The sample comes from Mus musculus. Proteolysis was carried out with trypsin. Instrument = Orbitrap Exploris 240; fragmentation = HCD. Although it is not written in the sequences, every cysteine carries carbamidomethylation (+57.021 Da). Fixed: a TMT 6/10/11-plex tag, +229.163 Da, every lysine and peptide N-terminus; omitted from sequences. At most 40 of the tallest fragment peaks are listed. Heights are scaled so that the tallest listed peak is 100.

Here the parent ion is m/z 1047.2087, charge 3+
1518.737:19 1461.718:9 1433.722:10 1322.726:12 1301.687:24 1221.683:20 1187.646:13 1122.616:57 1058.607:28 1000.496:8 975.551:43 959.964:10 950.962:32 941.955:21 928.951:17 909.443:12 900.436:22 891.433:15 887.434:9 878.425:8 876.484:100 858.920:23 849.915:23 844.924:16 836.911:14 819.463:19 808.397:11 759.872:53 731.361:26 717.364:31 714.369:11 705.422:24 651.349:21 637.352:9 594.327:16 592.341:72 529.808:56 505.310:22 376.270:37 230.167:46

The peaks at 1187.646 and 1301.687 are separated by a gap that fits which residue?
Peak-to-peak difference 114.041; matches asparagine (N), residue mass 114.043.

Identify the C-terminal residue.
K = lysine.

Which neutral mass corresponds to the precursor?
Computed: 3138.604 Da. Method: (m/z − 1.00728) × 3.

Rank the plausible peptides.
LKENDENCGPTTTVFVGNISEK
Posterior probability: 99%

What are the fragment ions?
| m/z | ion |
|---|---|
| 376.270 | y1 |
| 505.310 | y2 |
| 592.341 | y3 |
| 705.422 | y4 |
| 819.463 | y5 |
| 876.484 | y6 |
| 975.551 | y7 |
| 1122.616 | y8 |
| 1221.683 | y9 |
| 1322.726 | y10 |
| 1058.607 | b5 |
| 529.808 | b5^2+ |
| 1187.646 | b6 |
| 594.327 | b6^2+ |
| 1301.687 | b7 |
| 651.349 | b7^2+ |
| 1461.718 | b8 |
| 731.361 | b8^2+ |
| 1518.737 | b9 |
| 759.872 | b9^2+ |
| 808.397 | b10^2+ |
| 858.920 | b11^2+ |
| 909.443 | b12^2+ |
| 959.964 | b13^2+ |
| 849.915 | b11-H2O^2+ |
| 900.436 | b12-H2O^2+ |
| 950.962 | b13-H2O^2+ |
| 1000.496 | b14-H2O^2+ |
| 1433.722 | a8 |
| 230.167 | whole tag |